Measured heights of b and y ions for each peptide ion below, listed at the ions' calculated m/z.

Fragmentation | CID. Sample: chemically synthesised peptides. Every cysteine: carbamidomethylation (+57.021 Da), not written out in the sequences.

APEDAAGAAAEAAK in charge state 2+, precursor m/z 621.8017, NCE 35
218.150 : 2 <y2>
289.187 : 6 <y3>
298.140 : 8 <b3>
316.174 : 2 <y7 2+>
380.203 : 2 <y9 2+>
413.167 : 20 <b4>
418.230 : 7 <y4>
473.235 : 1 <y11 2+>
484.204 : 26 <b5>
489.267 : 14 <y5>
537.757 : 7 <y12 2+>
555.241 : 27 <b6>
560.304 : 28 <y6>
586.283 : 88 <y13 2+>
612.262 : 19 <b7>
631.341 : 14 <y7>
683.299 : 11 <b8>
688.362 : 100 <y8>
754.337 : 7 <b9>
759.400 : 81 <y9>
825.374 : 28 <b10>
830.437 : 33 <y10>
945.464 : 32 <y11>
954.416 : 7 <b11>
1025.453 : 4 <b12>
1074.506 : 22 <y12>
1096.491 : 6 <b13>
1171.559 : 1 <y13>

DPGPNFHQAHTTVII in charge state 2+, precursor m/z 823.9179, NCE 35
245.186 : 1 <y2>
270.108 : 1 <b3>
344.254 : 1 <y3>
367.161 : 1 <b4>
383.169 : 1 <b7 2+>
445.302 : 1 <y4>
447.199 : 1 <b8 2+>
481.204 : 1 <b5>
510.285 : 1 <y9 2+>
546.350 : 2 <y5>
551.247 : 1 <b10 2+>
583.819 : 1 <y10 2+>
601.771 : 1 <b11 2+>
628.273 : 1 <b6>
640.841 : 1 <y11 2+>
652.294 : 13 <b12 2+>
683.409 : 5 <y6>
689.367 : 3 <y12 2+>
701.829 : 41 <b13 2+>
717.878 : 20 <y13 2+>
754.446 : 1 <y7>
758.371 : 53 <b14 2+>
765.331 : 3 <b7>
766.404 : 100 <y14 2+>
882.504 : 1 <y8>
893.390 : 1 <b8>
964.427 : 1 <b9>
1019.563 : 2 <y9>
1101.486 : 2 <b10>
1166.632 : 1 <y10>
1202.534 : 1 <b11>
1280.675 : 1 <y11>
1303.581 : 1 <b12>
1377.727 : 1 <y12>
1402.650 : 1 <b13>
1434.749 : 1 <y13>
1515.734 : 1 <b14>

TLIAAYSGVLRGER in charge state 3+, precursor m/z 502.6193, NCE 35
152.584 : 1 <y2 2+>
175.119 : 1 <y1>
181.095 : 1 <y3 2+>
215.139 : 13 <b2>
259.146 : 1 <y4 2+>
304.162 : 1 <y2>
315.688 : 1 <y5 2+>
328.223 : 5 <b3>
361.183 : 1 <y3>
365.222 : 1 <y6 2+>
393.733 : 1 <y7 2+>
399.260 : 2 <b4>
437.249 : 1 <y8 2+>
470.297 : 2 <b5>
517.284 : 1 <y4>
518.780 : 5 <y9 2+>
554.299 : 12 <y10 2+>
573.338 : 1 <b11 2+>
589.817 : 39 <y11 2+>
630.368 : 1 <y5>
633.361 : 1 <b6>
646.359 : 100 <y12 2+>
666.370 : 1 <b13 2+>
702.902 : 1 <y13 2+>
720.393 : 1 <b7>
729.437 : 1 <y6>
777.414 : 1 <b8>
786.458 : 1 <y7>
873.490 : 1 <y8>
876.483 : 1 <b9>
989.567 : 1 <b10>

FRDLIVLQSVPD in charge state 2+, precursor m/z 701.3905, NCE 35
231.098 : 28 <y2>
304.177 : 1 <b2>
330.166 : 1 <y3>
417.198 : 1 <y4>
419.204 : 16 <b3>
429.266 : 4 <b7 2+>
493.295 : 2 <b8 2+>
532.288 : 25 <b4>
536.811 : 5 <b9 2+>
545.257 : 2 <y5>
586.345 : 26 <b10 2+>
627.856 : 4 <y11 2+>
634.872 : 100 <b11 2+>
645.372 : 12 <b5>
658.341 : 7 <y6>
744.440 : 5 <b6>
757.409 : 5 <y7>
857.524 : 10 <b7>
870.493 : 12 <y8>
983.577 : 11 <y9>
985.583 : 5 <b8>
1072.615 : 5 <b9>
1098.604 : 1 <y10>
1171.683 : 91 <b10>
1254.705 : 1 <y11>

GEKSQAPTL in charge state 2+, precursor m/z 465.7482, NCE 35
132.102 : 1 <y1>
187.071 : 16 <b2>
233.150 : 7 <y2>
265.632 : 1 <b5 2+>
301.151 : 1 <b6 2+>
315.166 : 5 <b3>
330.202 : 99 <y3>
349.677 : 3 <b7 2+>
400.201 : 19 <b8 2+>
401.239 : 48 <y4>
402.198 : 10 <b4>
437.237 : 2 <y8 2+>
529.298 : 2 <y5>
530.257 : 40 <b5>
601.294 : 100 <b6>
616.330 : 18 <y6>
698.347 : 5 <b7>
744.425 : 29 <y7>
799.394 : 18 <b8>

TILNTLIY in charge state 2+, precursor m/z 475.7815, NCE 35
182.081 : 78 <y1>
215.139 : 4 <b2>
295.165 : 25 <y2>
408.249 : 8 <y3>
442.266 : 3 <b4>
509.297 : 4 <y4>
543.314 : 8 <b5>
623.340 : 1 <y5>
656.398 : 13 <b6>
736.424 : 5 <y6>
769.482 : 100 <b7>
849.508 : 1 <y7>